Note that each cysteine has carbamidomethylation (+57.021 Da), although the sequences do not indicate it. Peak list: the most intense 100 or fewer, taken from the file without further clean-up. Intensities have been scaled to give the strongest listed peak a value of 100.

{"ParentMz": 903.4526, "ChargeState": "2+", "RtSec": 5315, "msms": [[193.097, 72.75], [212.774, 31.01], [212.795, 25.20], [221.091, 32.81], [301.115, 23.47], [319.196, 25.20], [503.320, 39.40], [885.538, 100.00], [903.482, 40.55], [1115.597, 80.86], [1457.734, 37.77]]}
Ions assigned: 319.196 (y3 +TAK); 503.320 (y5 +LA); 885.538 (y9); 1115.597 (y11 +DD); 1457.734 (y15); 221.091 (b2 +GY); 193.097 (a2); 301.115 (QGD internal)
ID: GYQGDGLDDPTAILATAK [probable]
Modifications: none
Elemental formula: C78H124N20O29
Monoisotopic mass: 1804.8843 Da
Mass error: +3.5 ppm
Intensity explained: 81%
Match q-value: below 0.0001
Observed mass: 1804.891 Da

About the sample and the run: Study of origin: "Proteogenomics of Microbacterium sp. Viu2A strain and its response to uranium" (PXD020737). The sample was sourced from Microbacterium sp. The sample: strain: Viu2A. Digestion protease: trypsin. Mass spectrometer used: Q Exactive HF.